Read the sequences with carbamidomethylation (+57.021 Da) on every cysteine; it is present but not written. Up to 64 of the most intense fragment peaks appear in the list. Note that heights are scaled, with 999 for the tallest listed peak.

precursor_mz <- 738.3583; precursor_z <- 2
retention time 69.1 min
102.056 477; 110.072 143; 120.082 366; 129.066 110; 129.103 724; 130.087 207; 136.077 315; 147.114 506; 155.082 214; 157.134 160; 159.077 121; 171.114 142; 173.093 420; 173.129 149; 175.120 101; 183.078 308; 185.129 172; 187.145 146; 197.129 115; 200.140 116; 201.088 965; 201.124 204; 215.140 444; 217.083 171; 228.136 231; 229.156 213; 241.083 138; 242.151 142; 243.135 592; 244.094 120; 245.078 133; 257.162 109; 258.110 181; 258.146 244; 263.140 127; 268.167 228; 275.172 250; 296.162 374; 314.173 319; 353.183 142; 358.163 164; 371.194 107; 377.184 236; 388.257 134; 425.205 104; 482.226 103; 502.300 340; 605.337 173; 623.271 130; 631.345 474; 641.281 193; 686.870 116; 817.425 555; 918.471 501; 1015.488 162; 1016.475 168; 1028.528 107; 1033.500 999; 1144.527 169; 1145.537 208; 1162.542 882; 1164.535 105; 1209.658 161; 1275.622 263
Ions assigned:
m/z 102.056: a1
m/z 129.103: y1-H2O
m/z 130.087: y1-NH3
m/z 147.114: y1
m/z 157.134: internal-AL-CO
m/z 173.093: a2
m/z 183.078: b2-H2O
m/z 185.129: internal-AL
m/z 200.140: internal-NL-CO
m/z 201.088: b2
m/z 215.140: internal-LE-CO
m/z 217.083: internal-DT
m/z 228.136: internal-NL
m/z 242.151: internal-LQ
m/z 243.135: internal-LE
m/z 244.094: internal-EN
m/z 245.078: internal-ED
m/z 257.162: y2-H2O
m/z 258.146: y2-NH3
m/z 275.172: y2
m/z 296.162: b3-H2O
m/z 314.173: b3
m/z 358.163: internal-LED
m/z 388.257: y3
m/z 425.205: b4-H2O
m/z 502.300: y4
m/z 631.345: y5
m/z 641.281: b6-H2O
m/z 817.425: y6
m/z 918.471: y7
m/z 1015.488: y8-H2O
m/z 1016.475: y8-NH3
m/z 1033.500: y8
m/z 1144.527: y9-H2O
m/z 1145.537: y9-H2O 13C
m/z 1162.542: y9
m/z 1275.622: y10
Best candidate: EALEDTWENLQK - high
Calculated monoisotopic mass: 1474.6940 Da
Explained intensity: 74%
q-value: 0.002
Order not shown by the fragments: E1-A2

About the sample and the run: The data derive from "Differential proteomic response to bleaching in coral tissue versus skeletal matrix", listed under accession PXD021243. Experimental condition: organism: Montipora capitata; material: skeletal matrix; treatment: non-bleached. The proteins were cleaved with trypsin. For these measurements the instrument was Q Exactive and fragmentation was done by HCD.